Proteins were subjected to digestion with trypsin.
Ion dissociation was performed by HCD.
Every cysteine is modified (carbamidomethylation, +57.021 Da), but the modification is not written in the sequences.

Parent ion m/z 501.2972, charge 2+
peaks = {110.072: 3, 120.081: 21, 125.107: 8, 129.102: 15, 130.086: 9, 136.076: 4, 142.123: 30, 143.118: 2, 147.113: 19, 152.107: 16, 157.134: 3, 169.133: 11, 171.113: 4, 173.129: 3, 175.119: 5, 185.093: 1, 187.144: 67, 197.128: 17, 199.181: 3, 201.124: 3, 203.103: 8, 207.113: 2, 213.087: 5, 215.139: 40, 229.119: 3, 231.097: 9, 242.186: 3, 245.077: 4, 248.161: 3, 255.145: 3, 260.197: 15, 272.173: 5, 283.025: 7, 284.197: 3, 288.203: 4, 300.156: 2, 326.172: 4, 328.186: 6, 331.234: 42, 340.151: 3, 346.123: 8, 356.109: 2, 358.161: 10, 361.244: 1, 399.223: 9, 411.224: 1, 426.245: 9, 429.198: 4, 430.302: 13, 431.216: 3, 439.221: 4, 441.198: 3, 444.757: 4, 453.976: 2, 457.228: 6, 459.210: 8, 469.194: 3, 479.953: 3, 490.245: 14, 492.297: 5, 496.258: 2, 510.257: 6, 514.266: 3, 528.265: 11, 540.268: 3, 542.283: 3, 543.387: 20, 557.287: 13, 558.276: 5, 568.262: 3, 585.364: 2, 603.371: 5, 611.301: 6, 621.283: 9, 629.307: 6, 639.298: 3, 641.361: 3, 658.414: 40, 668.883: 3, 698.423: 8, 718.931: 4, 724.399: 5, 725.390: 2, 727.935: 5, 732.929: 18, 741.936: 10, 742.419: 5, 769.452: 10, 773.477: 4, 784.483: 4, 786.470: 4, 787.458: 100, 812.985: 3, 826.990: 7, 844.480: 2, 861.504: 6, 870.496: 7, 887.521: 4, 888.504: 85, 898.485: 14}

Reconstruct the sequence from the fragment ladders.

Precursor (2+) at m/z 501.2972: neutral mass 1000.580 Da.

y-ion ladder, read starting at the C-terminus, from H2O plus a proton (19.018):
y1 147.113: +128.095 = K
y2 260.197: +113.084 = L/I
y3 331.234: +71.037 = A
y4 430.302: +99.068 = V
y5 543.387: +113.085 = L/I
y6 658.414: +115.027 = a gap consistent with D
y7 787.458: +129.044 = E
y8 888.504: +101.046 = T
From the final y ion to the full peptide (MH+): 113.08 = L/I

The b series is read from the N-terminus and starts from a proton (1.007):
b2 215.139: +214.132 = a gap that may be L/I + T (this step gives no order)
b4 459.210: +244.071 = a gap that may be D + E, or M(+15.99) + P (this step gives no order)

Partial sequence: LTE[115.027 Da]LVALK. Any L could be I.

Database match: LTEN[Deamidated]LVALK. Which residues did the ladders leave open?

- N[Deamidated]: calculated 115.027, observed 115.027
Whole peptide: calculated 1000.580 Da, measured 1000.580.

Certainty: very strong
Peak assignments: 787.458 y7, 888.504 y8, 187.144 a2, 331.234 y3, 215.139 b2, 658.414 y6, 543.387 y5, 147.113 y1, 197.128 b2-18, 129.102 y1-18, 260.197 y2, 430.302 y4, 769.452 y7-18, 358.161 int EN[Deamidated]L, 231.097 int TE, 399.223 int N[Deamidated]LVA, 130.086 y1-17, 203.103 int TE-28, 459.210 b4, 346.123 int TEN[Deamidated], 870.496 y8-18, 328.186 int N[Deamidated]LV, 457.228 int EN[Deamidated]LV, 213.087 int TE-18, 492.297 parent-18^2, 326.172 b3-18, 444.757 y8^2, 245.077 int EN[Deamidated], 171.113 int VA, 229.119 int N[Deamidated]L, 284.197 int LVA, 201.124 int N[Deamidated]L-28, 441.198 b4-18, 340.151 int EN[Deamidated]L-18, 242.186 y2-18, 431.216 a4, 143.118 int VA-28